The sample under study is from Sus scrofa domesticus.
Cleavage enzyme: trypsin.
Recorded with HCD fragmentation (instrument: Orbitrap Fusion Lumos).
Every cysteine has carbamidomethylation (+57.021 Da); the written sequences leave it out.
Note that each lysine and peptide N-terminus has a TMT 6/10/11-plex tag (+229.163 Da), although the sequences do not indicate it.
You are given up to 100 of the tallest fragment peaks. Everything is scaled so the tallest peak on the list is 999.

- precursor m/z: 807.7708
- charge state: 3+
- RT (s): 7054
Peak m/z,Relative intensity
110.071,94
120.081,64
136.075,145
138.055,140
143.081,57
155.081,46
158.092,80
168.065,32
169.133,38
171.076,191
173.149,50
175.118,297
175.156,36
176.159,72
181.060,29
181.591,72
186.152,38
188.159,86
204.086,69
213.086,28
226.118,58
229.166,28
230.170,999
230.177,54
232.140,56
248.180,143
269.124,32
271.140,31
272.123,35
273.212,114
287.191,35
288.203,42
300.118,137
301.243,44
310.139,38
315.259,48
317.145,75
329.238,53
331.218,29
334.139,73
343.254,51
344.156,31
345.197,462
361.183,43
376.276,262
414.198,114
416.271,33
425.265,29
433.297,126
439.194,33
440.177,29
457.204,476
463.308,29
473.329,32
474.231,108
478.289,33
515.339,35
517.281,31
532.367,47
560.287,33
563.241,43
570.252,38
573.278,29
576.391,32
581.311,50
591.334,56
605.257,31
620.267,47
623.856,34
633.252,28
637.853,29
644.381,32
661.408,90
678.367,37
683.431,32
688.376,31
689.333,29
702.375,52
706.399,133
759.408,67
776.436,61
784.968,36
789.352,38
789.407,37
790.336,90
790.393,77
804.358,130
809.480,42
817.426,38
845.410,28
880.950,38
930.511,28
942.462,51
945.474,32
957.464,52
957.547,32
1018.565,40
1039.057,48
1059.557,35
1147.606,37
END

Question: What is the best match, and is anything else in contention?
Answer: N(deam)SQEDKIELEDEVGK
Match confidence: 99%
Next best: none

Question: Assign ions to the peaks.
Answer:
  230.170 whole tag
  345.197 b1
  376.276 y1
  804.358 b5
  433.297 y2
  661.408 y4
  759.408 y5-NH3
  776.436 y5
  702.375 b8^2
  581.311 b6^2
  1039.057 y14^2
  532.367 y3
  809.480 y10^2
  1018.565 y7
  880.950 b11^2
  1147.606 y8
  515.339 y3-NH3
  416.271 y2-NH3
  560.287 b3
  644.381 y4-NH3
  945.474 b12^2
  689.333 b4
  637.853 b7^2

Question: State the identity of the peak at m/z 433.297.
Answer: The peak at m/z 433.297 comes from y2, that is, the last 2 residues (GK), charge 1+.